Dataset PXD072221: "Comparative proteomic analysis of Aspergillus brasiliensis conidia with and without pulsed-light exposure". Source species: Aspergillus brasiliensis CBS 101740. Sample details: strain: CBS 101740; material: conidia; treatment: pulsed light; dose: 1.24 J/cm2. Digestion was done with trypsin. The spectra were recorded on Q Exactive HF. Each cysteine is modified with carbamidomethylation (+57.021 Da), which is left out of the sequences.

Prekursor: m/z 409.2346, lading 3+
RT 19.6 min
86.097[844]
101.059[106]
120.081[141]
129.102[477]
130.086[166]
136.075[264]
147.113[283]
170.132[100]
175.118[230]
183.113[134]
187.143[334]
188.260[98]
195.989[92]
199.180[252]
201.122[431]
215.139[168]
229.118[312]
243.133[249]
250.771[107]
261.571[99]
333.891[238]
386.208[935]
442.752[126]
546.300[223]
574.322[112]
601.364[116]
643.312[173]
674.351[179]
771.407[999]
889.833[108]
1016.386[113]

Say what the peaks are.
- y1, 147.113
- y4, 546.300
- y5, 674.351
- y6, 771.407
- y6++, 386.208
- y7++, 442.752
- b2, 229.118
- y1-H2O, 129.102
- y1-NH3, 130.086
- a2, 201.122
- int. EL-CO, 215.139
- int. EL, 243.133
- L/I immonium, 86.097

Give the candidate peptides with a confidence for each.
VELIPQNERK
Confidence in the match: 99%

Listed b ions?
b2.

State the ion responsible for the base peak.
The ion y6 gives the peak at m/z 771.407; it corresponds to the last 6 residues (PQNERK), charge 1+.